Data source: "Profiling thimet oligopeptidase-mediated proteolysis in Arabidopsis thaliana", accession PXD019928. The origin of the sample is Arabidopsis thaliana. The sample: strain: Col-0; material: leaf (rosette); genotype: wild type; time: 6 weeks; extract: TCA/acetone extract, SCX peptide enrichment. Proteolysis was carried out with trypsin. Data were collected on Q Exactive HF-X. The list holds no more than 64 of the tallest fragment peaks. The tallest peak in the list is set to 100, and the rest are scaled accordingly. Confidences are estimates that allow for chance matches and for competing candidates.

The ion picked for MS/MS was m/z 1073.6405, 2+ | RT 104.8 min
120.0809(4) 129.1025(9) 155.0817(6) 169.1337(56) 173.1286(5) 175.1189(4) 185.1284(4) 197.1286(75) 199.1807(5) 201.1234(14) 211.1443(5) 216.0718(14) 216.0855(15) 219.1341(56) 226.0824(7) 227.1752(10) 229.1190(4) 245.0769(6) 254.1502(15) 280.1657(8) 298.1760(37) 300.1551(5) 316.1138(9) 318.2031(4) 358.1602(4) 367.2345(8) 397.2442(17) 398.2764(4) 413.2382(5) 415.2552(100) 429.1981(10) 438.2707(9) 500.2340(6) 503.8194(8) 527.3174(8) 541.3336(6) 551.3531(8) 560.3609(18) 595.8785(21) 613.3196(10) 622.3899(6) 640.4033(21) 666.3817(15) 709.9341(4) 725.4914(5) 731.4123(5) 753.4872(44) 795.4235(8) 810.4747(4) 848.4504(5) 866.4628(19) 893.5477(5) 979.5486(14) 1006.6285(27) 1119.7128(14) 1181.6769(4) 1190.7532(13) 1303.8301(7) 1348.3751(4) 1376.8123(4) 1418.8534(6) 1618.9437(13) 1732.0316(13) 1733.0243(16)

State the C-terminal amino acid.
That is valine (V).

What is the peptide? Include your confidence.
LLEGKVLPGVIALDEAIPVTV
Confidence in the match: near certain, 99%

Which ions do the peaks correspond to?
415.2552  y4
197.1286  int. PV
219.1341  y2
169.1337  int. PV-CO
753.4872  b7
298.1760  int. PVT
1006.6285  b10
595.8785  b12++
640.4033  b6
560.3609  b11++
397.2442  y4-H2O
1733.0243  b17 isotope
254.1502  int. PGV
1119.7128  b11
201.1234  y2-H2O
1618.9437  b16
1190.7532  b12
1732.0316  b17
227.1752  b2
429.1981  int. ALDE
316.1138  int. DEA
438.2707  int. PGVIA
367.2345  int. VLPG
280.1657  int. PVT-H2O
503.8194  b10++
551.3531  b11-H2O++
1303.8301  b13
245.0769  int. DE
622.3899  b6-H2O
155.0817  int. PG
1418.8534  b14
541.3336  b5
199.1807  a2
413.2382  b4
300.1551  int. LEG
211.1443  int. LP
725.4914  a7
185.1284  int. IA
229.1190  int. LD
709.9341  b14++
318.2031  y3
398.2764  int. GKVL
358.1602  int. LDE

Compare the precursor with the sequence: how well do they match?
theoretical_mz=1073.6403; error=+0.2 ppm.